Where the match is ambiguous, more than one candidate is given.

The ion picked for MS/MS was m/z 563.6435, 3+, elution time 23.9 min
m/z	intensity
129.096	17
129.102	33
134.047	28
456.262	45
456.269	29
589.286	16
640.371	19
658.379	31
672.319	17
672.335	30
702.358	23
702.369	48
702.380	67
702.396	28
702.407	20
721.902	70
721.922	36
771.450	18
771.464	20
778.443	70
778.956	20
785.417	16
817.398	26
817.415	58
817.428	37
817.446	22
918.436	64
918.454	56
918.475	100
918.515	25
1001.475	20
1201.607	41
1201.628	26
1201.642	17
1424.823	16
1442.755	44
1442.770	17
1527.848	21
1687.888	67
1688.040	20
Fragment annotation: y1+ at 134.047; internal-DIRA at 456.262; y5+ at 589.286; b6-H2O+ at 640.371; b6+ at 658.379; y6+ at 702.380; b13++ at 721.902; b7+ at 771.464; b14++ at 778.443; b14++ 13C at 778.956; y7+ at 817.398; y8+ at 918.454; b13+ at 1442.770
Call: IKTVESITDIRADID
Confidence in the match: almost certain
Other possibilities: -
Modified residues: none | Theoretical neutral mass: 1687.8992 Da | Error: +5.6 ppm | Protein match: Lysosome-associated membrane glycoprotein 1 (LAMP1, P11279) | Location: 136-150 | Precursor neutral mass: 1687.909 Da

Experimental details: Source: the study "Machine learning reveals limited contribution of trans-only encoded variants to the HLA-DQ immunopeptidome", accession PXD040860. The sample derives from Homo sapiens. Experimental condition: run type: fraction series; strain: IHW09063; material: HLA-homozygous B lymphoblastoid cells; medium: RPMI with 15% fetal bovine serum and sodium pyruvate; extract: HLA-DQ-bound peptides (SPVL3 antibody affinity eluate); fraction: RP-HPLC fraction 21. Enzyme: none (no digestion step). Data were collected on TripleTOF 5600.